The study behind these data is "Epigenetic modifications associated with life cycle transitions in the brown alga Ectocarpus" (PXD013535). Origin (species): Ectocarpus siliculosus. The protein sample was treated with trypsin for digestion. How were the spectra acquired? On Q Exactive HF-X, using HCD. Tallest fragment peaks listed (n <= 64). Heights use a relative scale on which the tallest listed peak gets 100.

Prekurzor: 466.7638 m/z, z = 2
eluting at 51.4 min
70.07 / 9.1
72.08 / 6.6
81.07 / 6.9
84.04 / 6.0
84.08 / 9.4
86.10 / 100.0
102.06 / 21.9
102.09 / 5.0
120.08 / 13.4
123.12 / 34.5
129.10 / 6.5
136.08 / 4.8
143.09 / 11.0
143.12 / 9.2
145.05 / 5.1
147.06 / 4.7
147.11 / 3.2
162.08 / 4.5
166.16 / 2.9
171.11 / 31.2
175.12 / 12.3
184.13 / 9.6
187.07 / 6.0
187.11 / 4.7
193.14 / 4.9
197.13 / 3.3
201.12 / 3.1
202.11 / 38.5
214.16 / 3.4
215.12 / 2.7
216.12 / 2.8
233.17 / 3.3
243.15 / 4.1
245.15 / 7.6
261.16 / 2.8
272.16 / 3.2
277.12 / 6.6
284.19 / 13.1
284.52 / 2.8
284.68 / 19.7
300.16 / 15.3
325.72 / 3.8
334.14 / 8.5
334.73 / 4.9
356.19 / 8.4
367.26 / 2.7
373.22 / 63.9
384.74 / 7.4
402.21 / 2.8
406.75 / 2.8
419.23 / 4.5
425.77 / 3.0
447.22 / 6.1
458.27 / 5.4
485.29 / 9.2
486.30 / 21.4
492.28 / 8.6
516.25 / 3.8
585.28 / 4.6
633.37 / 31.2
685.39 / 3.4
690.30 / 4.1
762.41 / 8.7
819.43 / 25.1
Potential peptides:
1. LGEFIPTR, probability 99%
PTMs: none
Chemical formula: C43H69N11O12
Cleavages seen: 6 of 7
Species: Ectocarpus siliculosus
Precursor neutral mass: 931.513 Da
Order not shown by the fragments: P6-T7
Peak annotations:
imm(P) 70.07
imm(E-H2O) 84.04
imm(L/I) 86.10
imm(E) 102.06
imm(F) 120.08
a2 143.12
b2 171.11
y1 175.12
GE internal 187.07
FI-CO internal 233.17
FI internal 261.16
a3 272.16
EF internal 277.12
b3 300.16
GEF internal 334.14
y3-NH3 356.19
y3 373.22
a4 419.23
b4 447.22
y4 486.30
y5 633.37
y6 762.41
y7 819.43